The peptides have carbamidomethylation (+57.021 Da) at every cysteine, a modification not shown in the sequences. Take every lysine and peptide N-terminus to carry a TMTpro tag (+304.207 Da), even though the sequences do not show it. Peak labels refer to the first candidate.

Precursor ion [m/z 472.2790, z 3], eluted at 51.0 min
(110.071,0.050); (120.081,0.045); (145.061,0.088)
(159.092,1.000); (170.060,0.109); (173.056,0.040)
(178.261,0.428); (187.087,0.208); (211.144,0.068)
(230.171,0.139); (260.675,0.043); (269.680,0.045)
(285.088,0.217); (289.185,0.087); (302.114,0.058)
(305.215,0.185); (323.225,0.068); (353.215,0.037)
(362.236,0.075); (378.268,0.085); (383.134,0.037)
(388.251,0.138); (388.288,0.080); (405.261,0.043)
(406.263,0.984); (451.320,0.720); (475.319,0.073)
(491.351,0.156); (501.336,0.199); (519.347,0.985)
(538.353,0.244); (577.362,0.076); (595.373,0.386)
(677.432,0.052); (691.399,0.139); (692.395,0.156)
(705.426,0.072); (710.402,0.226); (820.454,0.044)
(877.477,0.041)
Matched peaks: 451.320 y1 +K; 538.353 y2 +S; 269.680 y2++; 595.373 y3 +G; 710.402 y4 +D; 406.263 b1 +T; 519.347 b2 +I; 705.426 b3 +W; 820.454 b4 +D; 877.477 b5 +G; 260.675 y2-H2O++; 577.362 y3-H2O; 289.185 y3-H2O++; 692.395 y4-H2O; 501.336 b2-H2O; 378.268 a1; 491.351 a2; 677.432 a3; 145.061 internal GS; 173.056 internal DG; 302.114 internal WD; 159.092 imm. W; 305.215 whole tag
Assignment: TIWDGSK
Probability correct: 99%
Formula: C52[13C]14H105N11[15N]4O18; Monoisotopic mass: 1413.8113 Da; Error: +2.7 ppm; Matched intensity: 75%; Cleavages seen: 6 of 6; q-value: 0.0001; Protein: Adenylyl cyclase-associated protein 2 (Cap2, Q9CYT6); Residues: 460-466; Species: Mus musculus; Order taken from the database: none

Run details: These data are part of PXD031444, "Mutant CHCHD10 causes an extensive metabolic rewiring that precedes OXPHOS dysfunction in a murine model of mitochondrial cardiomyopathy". Species of origin: Mus musculus. Recorded for this sample: material: heart. The peptides result from digestion with trypsin. For these measurements the instrument was Orbitrap Fusion Lumos and fragmentation was done by HCD.